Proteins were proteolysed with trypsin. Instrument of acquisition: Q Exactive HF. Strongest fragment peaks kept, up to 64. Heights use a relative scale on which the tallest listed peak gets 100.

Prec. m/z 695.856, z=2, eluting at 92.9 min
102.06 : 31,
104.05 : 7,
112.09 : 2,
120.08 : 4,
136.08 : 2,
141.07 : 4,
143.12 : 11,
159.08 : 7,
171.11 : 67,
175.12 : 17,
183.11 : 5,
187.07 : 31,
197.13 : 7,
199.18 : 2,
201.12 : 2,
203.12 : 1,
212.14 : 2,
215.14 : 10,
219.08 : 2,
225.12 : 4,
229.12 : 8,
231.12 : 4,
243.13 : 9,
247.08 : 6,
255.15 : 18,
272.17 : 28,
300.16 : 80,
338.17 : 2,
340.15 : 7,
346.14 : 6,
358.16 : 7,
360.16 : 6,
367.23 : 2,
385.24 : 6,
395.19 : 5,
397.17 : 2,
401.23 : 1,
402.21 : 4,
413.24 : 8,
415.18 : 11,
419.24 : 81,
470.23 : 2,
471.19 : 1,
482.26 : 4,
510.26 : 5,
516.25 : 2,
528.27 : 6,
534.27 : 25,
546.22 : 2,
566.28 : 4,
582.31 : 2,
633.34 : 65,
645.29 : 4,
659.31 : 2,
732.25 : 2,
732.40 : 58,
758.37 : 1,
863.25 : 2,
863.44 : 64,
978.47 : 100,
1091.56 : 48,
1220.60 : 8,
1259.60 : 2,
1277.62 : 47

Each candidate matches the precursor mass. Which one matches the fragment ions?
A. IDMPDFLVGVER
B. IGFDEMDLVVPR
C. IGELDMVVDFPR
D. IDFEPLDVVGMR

The peptide is IGELDMVVDFPR (C). The matched b and y ions number 4 for A, 5 for B, 17 for C and 3 for D.

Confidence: almost certain, 99%
Assignments:
imm. E 102.06
imm. M 104.05
imm. R-NH3 112.09
imm. F 120.08
a2 143.12
int(GE-CO) 159.08
b2 171.11
y1 175.12
int(GE) 187.07
int(LD-CO) 201.12
int(MV-CO) 203.12
int(EL-CO) 215.14
int(DM-CO) 219.08
int(EL-H2O) 225.12
int(LD) 229.12
int(MV) 231.12
int(EL) 243.13
int(DM) 247.08
y2-NH3 255.15
y2 272.17
b3 300.16
int(DMV) 346.14
int(LDM) 360.16
a4 385.24
y3-H2O 401.23
y3-NH3 402.21
b4 413.24
int(GELD) 415.18
y3 419.24
b5-H2O 510.26
y4-H2O 516.25
b5 528.27
y4 534.27
y5 633.34
b6 659.31
y6 732.40
b7 758.37
y7 863.44
y8 978.47
y9 1091.56
y10 1220.60
y11-H2O 1259.60
y11 1277.62